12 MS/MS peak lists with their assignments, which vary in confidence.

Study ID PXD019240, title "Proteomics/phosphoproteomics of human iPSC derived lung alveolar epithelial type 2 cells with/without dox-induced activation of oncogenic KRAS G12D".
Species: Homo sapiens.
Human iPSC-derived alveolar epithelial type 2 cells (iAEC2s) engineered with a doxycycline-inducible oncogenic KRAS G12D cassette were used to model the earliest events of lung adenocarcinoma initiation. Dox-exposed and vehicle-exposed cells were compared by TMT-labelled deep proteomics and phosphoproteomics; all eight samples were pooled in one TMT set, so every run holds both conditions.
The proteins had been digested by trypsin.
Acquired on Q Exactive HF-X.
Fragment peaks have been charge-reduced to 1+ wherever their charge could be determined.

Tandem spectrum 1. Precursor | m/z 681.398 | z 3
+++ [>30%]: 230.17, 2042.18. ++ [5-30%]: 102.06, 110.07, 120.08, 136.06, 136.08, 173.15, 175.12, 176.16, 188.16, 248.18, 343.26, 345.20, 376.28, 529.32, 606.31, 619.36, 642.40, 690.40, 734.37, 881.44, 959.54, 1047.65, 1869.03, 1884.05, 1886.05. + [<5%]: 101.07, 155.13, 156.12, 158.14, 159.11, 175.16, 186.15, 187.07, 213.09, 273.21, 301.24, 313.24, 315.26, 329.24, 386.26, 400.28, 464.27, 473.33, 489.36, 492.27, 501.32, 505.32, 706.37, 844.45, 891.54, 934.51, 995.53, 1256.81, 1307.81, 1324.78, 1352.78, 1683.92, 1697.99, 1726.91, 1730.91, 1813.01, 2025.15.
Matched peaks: Q immonium (101.07) | E immonium (102.06) | F immonium (120.08) | cleaved tag (230.17) | b1 (345.20) | y1 (376.28) | a2 (464.27) | b2 (492.27) | y2 (505.32) | b3 (606.31) | y3 (619.36) | y4 (690.40) | a4 (706.37) | b4 (734.37) | b5 (881.44) | y5 (1047.65) | y7 (1307.81)
Candidates, best first:
#1 [+229.1629]-DFNQFIK[+229.1629]ANEK[+229.1629] picked at isotope +1 (99%)

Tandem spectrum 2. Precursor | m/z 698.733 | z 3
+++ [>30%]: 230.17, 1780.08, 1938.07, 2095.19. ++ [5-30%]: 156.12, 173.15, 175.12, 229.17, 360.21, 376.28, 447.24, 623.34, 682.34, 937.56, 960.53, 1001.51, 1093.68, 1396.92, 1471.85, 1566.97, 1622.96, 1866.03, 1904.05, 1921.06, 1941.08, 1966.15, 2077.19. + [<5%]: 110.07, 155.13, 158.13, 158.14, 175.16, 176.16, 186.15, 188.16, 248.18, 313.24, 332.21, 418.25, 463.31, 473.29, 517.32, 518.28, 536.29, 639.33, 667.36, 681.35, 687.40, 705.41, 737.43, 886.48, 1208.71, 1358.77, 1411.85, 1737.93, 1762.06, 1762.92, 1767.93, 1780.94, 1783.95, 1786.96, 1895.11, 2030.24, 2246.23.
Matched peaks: cleaved tag (230.17) | y1 (376.28) | y2 (463.31) | y3 (623.34) | b6 (886.48) | b7 (1001.51) | y5 (1093.68) | y6 (1208.71) | b8 (1358.77) | b9 (1471.85) | y9-NH3 (1762.06)
Candidates, best first:
#1 EADNVK[+229.1629]DK[+229.1629]LC[+57.0215]SK[+229.1629] (75%)

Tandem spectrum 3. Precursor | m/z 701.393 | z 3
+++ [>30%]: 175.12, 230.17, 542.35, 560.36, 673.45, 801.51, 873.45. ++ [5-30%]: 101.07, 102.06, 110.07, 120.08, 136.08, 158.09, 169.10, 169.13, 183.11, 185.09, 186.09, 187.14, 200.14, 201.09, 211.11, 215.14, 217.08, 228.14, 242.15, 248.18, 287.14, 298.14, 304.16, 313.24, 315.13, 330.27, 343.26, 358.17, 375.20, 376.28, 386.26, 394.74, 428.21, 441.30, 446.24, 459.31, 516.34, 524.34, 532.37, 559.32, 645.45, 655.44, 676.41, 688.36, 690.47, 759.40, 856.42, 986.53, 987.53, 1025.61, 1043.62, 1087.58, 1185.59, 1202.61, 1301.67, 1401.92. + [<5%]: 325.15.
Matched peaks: Q immonium (101.07) | E immonium (102.06) | y1-NH3 (158.09) | y1 (175.12) | internal NA (186.09) | internal TL-CO (187.14) | internal QV-CO (200.14) | internal AE (201.09) | internal TL (215.14) | internal DT (217.08) | internal QV (228.14) | cleaved tag (230.17) | internal LQ (242.15) | y2-NH3 (287.14) | y2 (304.16) | internal NAE (315.13) | a1 (330.27) | y3-NH3 (358.17) | y3 (375.20) | b2-H2O (441.30) | y4 (446.24) | b2 (459.31) | a3 (532.37) | b3-H2O (542.35) | y5 (559.32) | b3 (560.36) | a4 (645.45) | b4-H2O (655.44) | b4 (673.45) | y6 (688.36) | y7 (759.40) | b5 (801.51) | y8-NH3 (856.42) | y8 (873.45) | y9 (986.53) | y9 isotope (987.53) | y10 (1087.58) | y11-NH3 (1185.59) | y11 (1202.61) | y12 (1301.67)
Candidates, best first:
#1 K[+229.1629]TTLQVDTLNAELAAER (70%)
#2 [+229.1629]-KTTLQVDTLNAELAAER (30%)
Source protein: Myosin-10 (MYH10, P35580)

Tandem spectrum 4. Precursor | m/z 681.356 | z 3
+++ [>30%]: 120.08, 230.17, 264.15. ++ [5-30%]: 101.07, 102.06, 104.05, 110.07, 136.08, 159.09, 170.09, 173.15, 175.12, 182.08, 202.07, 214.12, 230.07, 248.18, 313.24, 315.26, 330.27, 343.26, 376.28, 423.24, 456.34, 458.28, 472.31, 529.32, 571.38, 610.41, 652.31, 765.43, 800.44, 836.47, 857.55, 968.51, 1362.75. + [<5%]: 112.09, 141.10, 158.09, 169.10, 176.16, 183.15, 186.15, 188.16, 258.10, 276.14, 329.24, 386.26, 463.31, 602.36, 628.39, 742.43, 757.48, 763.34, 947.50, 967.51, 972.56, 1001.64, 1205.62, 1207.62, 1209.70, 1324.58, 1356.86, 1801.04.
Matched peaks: Q immonium (101.07) | E immonium (102.06) | M immonium (104.05) | R-NH3 immonium (112.09) | F immonium (120.08) | Y immonium (136.08) | y1-NH3 (158.09) | y1 (175.12) | cleaved tag (230.17) | b2 (458.28) | y5 (602.36) | y6 (765.43) | b4 (800.44) | y7 (836.47) | b5 (947.50) | y8 (967.51)
Candidates, best first:
#1 [+229.1629]-EVNK[+100.0160]FQMAYSNLLR (75%)

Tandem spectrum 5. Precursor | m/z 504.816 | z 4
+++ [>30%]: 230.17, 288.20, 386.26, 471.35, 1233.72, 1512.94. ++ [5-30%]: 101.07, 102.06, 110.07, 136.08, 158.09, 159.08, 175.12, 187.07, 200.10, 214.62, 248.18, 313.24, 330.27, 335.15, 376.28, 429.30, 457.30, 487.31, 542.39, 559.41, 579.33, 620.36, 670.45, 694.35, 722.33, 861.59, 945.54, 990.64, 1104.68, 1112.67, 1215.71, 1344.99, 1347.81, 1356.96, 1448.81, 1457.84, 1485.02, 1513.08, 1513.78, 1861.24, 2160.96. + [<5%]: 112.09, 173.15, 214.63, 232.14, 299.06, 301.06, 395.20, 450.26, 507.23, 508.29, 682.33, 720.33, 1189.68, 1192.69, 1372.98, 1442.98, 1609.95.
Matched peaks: Q immonium (101.07) | E immonium (102.06) | cleaved tag (230.17) | y1 (376.28) | b2 (471.35) | y2-NH3 (487.31) | b3 (542.39) | b4 (670.45) | y3 (861.59) | y4 (990.64) | y5 (1104.68) | y6-H2O (1215.71) | y6 (1233.72) | y8-NH3 (1457.84)
Candidates, best first:
#1 LK[+229.1629]AQLENEK[+229.1629]QK[+229.1629] (99%)
Source protein: Cytospin-A (SPECC1L, Q69YQ0)

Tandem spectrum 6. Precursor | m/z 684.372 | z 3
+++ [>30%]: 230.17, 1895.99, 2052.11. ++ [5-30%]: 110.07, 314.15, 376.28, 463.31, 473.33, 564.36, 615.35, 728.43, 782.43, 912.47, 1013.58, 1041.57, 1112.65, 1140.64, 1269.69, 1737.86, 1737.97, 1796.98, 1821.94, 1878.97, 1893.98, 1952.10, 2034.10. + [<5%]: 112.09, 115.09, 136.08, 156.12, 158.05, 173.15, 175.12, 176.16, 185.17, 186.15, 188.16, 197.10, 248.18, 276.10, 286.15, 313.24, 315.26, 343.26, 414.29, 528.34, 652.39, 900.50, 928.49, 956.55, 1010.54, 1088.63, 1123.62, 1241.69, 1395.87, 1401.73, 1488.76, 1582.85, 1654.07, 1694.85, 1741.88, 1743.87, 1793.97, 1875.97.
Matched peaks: R-NH3 immonium (112.09) | cleaved tag (230.17) | y1 (376.28) | y2 (463.31) | y3 (564.36) | y5 (782.43) | a5 (900.50) | b5 (928.49) | y7 (1010.54) | a6 (1013.58) | b6 (1041.57) | a7 (1112.65) | y8 (1123.62) | b7 (1140.64) | a8 (1241.69) | b8 (1269.69)
Candidates, best first:
#1 [+229.1629]-GRPC[+57.0215]K[+100.0160]IVEMSTSK[+229.1629] (40%)

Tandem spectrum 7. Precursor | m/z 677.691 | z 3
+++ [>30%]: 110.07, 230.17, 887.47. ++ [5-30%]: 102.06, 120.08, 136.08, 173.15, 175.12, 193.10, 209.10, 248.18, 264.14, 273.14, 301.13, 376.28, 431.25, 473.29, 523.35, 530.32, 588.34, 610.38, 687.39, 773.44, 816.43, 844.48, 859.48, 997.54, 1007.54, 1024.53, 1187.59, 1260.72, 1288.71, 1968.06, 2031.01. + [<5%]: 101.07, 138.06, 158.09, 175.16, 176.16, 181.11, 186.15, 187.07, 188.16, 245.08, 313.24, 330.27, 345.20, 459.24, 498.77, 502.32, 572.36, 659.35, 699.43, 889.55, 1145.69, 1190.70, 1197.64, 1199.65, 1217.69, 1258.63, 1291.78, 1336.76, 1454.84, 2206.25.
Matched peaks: E immonium (102.06) | H immonium (110.07) | F immonium (120.08) | Y immonium (136.08) | internal AH-CO (181.11) | internal AH (209.10) | cleaved tag (230.17) | internal DE (245.08) | internal HY-CO (273.14) | internal HY (301.13) | a1 (330.27) | y1 (376.28) | b2 (473.29) | y2 (523.35) | b3 (572.36) | y3 (610.38) | b4 (687.39) | y4 (773.44) | b5 (816.43) | y5 (844.48) | a6 (859.48) | b6 (887.47) | y6 (1007.54) | b7 (1024.53) | b8 (1187.59) | b9 (1258.63)
Candidates, best first:
#1 K[+229.1629]DVDEAHYAYSFK[+229.1629] (98%)
Source protein: Transcription elongation factor SPT6 (SUPT6H, Q7KZ85)

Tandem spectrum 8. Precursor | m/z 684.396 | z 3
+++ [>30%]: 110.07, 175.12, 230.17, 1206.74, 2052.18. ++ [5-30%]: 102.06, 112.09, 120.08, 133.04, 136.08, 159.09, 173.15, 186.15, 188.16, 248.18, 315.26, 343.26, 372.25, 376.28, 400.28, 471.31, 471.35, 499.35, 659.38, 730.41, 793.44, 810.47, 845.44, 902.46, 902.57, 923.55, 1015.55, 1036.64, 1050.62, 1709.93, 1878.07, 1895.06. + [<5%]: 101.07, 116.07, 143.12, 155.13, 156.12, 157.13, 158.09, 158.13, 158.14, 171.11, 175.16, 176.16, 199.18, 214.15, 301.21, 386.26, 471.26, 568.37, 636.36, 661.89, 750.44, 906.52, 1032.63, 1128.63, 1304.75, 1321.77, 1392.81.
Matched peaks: R-NH3 immonium (112.09) | C(cam) immonium (133.04) | Y immonium (136.08) | internal GL-CO (143.12) | y1-NH3 (158.09) | internal GL (171.11) | y1 (175.12) | cleaved tag (230.17) | a1 (315.26) | b1 (343.26) | b2 (400.28) | a3 (471.35) | b3 (499.35) | internal YK[+229.1629]D (636.36) | b4 (659.38) | b5 (730.41) | y4-NH3 (793.44) | y4 (810.47) | b6 (845.44) | b7 (902.46) | y5-NH3 (906.52) | y5 (923.55) | b8 (1015.55) | y6 (1036.64) | b9 (1128.63) | y8 (1206.74) | y9-NH3 (1304.75) | y9 (1321.77) | y10 (1392.81)
Candidates, best first:
#1 [+229.1629]-LGVC[+57.0215]AN[+0.9840]GLLIYK[+229.1629]DR (99%)
Source protein: Band 4.1-like protein 2 (EPB41L2, O43491)

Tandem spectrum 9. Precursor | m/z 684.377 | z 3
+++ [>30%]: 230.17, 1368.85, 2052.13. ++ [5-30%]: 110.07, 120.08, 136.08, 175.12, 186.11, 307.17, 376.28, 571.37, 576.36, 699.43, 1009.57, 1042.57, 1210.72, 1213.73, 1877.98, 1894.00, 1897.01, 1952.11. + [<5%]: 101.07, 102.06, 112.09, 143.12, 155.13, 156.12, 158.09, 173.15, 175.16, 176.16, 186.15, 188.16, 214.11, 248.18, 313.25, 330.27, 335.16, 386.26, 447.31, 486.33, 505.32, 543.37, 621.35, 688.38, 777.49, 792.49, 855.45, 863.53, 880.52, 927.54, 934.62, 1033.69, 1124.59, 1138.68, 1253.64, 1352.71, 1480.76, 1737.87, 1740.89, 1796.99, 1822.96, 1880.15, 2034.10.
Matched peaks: Q immonium (101.07) | E immonium (102.06) | R-NH3 immonium (112.09) | F immonium (120.08) | y1-NH3 (158.09) | y1 (175.12) | cleaved tag (230.17) | a2 (543.37) | b2 (571.37) | b3 (699.43) | y5 (880.52) | b5 (927.54) | y6 (1009.57) | b6 (1042.57) | y7 (1124.59) | y8 (1253.64) | y9 (1352.71) | y10 (1480.76)
Candidates, best first:
#1 [+229.1629]-LK[+100.0160]QVEDEK[+229.1629]NSFR (85%)
Source protein: Myosin-9 (MYH9, P35579)

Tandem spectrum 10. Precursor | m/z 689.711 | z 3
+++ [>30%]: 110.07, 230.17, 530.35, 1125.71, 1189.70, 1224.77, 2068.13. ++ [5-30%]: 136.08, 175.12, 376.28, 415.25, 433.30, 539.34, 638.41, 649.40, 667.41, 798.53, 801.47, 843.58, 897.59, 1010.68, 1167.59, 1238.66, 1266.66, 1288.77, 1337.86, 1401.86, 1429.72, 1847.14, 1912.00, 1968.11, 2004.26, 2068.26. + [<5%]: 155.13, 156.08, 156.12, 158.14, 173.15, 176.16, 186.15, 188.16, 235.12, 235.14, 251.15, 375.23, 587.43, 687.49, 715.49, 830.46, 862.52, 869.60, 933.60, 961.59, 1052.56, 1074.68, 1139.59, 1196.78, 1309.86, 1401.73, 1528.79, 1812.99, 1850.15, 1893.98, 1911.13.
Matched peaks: Y immonium (136.08) | cleaved tag (230.17) | y1 (376.28) | y2 (539.34) | y3 (638.41) | y4 (801.47) | b4 (830.46) | a7 (1139.59) | b7 (1167.59) | a8 (1238.66) | b8 (1266.66) | a9 (1401.73) | b9 (1429.72) | b10 (1528.79)
Candidates, best first:
#1 [+229.1629]-SRK[+100.0160]ESYSVYVYK[+229.1629] (40%)

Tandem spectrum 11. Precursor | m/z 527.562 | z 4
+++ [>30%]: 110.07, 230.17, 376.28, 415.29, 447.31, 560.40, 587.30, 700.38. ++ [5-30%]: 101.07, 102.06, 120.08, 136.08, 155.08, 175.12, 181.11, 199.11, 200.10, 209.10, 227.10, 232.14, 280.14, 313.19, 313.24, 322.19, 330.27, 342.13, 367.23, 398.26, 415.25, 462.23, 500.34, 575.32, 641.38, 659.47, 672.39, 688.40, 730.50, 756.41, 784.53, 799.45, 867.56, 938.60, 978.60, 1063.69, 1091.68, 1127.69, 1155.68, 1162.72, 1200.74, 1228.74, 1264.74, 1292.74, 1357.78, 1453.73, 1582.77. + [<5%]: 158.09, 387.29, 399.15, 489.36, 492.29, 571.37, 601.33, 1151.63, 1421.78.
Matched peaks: Q immonium (101.07) | E immonium (102.06) | H immonium (110.07) | internal GP (155.08) | internal AH-CO (181.11) | internal PE-CO (199.11) | internal AQ (200.10) | internal AH (209.10) | internal PE (227.10) | cleaved tag (230.17) | internal AHA (280.14) | internal AQL (313.19) | internal LAH (322.19) | a1 (330.27) | internal PED (342.13) | y1 (376.28) | a2 (387.29) | b2-NH3 (398.26) | internal GPED (399.15) | b2 (415.29) | y2 (447.31) | y3 (560.40) | b4 (641.38) | y4 (659.47) | y5 (730.50) | b5 (756.41) | y6 (867.56) | y7 (938.60) | b9-H2O (1151.63) | y9-NH3 (1162.72)
Candidates, best first:
#1 K[+229.1629]GPEDTAQLAHAVLAK[+229.1629] (55%)
#2 [+229.1629]-KGPEDTAQLAHAVLAK[+229.1629] (40%)
Source protein: Syntaxin-binding protein 2 (STXBP2, Q15833)

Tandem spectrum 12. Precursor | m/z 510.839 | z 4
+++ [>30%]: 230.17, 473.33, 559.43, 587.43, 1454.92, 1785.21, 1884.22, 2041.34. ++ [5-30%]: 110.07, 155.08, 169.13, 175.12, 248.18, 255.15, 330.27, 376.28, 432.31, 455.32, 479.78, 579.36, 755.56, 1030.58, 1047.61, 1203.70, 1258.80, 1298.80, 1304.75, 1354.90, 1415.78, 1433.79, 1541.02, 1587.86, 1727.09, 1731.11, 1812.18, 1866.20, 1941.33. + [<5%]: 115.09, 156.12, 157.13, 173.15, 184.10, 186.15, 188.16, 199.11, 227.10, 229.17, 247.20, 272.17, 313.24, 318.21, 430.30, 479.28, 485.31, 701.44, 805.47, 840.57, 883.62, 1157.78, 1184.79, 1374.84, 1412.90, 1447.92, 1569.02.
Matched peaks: cleaved tag (230.17) | y1 (376.28) | y2-H2O (455.32) | y2 (473.33) | y9+++ (485.31) | a1 (559.43) | b1 (587.43) | y3 (701.44) | a3 (755.56) | b4 (840.57)
Candidates, best first:
#1 [+229.1629]-K[+229.1629]PVGAAK[+229.1629]K[+100.0160]PK[+229.1629] (75%)